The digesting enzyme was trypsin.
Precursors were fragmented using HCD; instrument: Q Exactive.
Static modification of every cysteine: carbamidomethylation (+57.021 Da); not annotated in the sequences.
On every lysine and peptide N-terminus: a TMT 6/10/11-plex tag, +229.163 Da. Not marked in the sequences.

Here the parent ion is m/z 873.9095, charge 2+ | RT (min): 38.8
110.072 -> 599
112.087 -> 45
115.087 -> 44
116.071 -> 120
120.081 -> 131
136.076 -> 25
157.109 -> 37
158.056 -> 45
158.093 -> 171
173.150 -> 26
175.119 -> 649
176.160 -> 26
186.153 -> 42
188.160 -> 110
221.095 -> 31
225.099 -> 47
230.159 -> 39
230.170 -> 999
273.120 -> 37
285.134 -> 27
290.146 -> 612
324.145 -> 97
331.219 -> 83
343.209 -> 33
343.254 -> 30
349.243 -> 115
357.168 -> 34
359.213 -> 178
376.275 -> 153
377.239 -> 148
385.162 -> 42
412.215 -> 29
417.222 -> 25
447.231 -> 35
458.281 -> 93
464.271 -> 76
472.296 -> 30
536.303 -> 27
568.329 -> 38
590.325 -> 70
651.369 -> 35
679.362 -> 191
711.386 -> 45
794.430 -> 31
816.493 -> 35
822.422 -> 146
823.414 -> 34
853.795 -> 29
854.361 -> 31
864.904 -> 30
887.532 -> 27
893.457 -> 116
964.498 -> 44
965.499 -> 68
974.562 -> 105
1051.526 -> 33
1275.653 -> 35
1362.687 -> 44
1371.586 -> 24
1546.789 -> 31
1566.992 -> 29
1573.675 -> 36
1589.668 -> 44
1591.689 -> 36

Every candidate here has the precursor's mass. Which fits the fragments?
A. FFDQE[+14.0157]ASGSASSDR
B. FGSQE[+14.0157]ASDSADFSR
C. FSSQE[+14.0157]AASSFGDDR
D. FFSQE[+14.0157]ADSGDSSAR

The answer is C.

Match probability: 90%
Fragment assignments:
mz,ion
112.087,Imm-R-NH3
120.081,Imm-F
157.109,y(1)-H2O
158.093,y(1)-NH3
175.119,y(1)
230.170,cleaved tag
273.120,y(2)-NH3
290.146,y(2)
349.243,a(1)
377.239,b(1)
464.271,b(2)
651.369,a(4)
679.362,b(4)
794.430,a(5)
822.422,b(5)
854.361,y(8)
864.904,p-H2O²⁺
893.457,b(6)
964.498,b(7)
1051.526,b(8)